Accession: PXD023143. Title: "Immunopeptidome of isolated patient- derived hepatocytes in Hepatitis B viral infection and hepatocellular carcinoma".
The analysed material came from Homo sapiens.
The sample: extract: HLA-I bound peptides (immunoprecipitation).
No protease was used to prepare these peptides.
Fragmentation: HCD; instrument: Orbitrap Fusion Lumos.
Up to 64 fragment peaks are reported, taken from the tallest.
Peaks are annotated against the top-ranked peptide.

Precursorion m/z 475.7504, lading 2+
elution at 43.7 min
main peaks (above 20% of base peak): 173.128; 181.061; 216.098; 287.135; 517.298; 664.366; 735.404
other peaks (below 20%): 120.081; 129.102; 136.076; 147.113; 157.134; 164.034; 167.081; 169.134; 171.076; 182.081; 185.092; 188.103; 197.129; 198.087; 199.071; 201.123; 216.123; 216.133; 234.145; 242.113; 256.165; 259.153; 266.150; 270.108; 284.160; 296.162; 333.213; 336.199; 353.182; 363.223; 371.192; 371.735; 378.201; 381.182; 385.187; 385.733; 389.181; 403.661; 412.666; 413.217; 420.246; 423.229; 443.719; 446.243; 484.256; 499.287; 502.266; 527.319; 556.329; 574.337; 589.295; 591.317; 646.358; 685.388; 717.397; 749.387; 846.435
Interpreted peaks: 147.113: y1+, 234.145: y2+, 333.213: y3+, 420.246: y4+, 517.298: y5+, 259.153: y5++, 664.366: y6+, 735.404: y7+, 216.098: b2+, 287.135: b3+, 129.102: y1-H2O+, 216.133: y2-H2O+, 499.287: y5-H2O+, 646.358: y6-H2O+, 717.397: y7-H2O+, 846.435: y8-NH3+, 423.229: y8-H2O++, 198.087: b2-H2O+, 199.071: b2-NH3+, 270.108: b3-NH3+, 188.103: a2+, 167.081: int. PS-H2O, 185.092: int. PS, 266.150: int. PSV-H2O, 284.160: int. PSV, 371.192: int. PSVS, 120.081: imm F
Possible sequences:
1. SQAFPSVSK (high)
Modified residues: none; Theoretical neutral mass: 949.4869 Da; Precursor mass error: -0.7 ppm; Backbone bonds with an ion: 7 of 8; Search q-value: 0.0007; Taxon: Homo sapiens; Neutral mass: 949.486 Da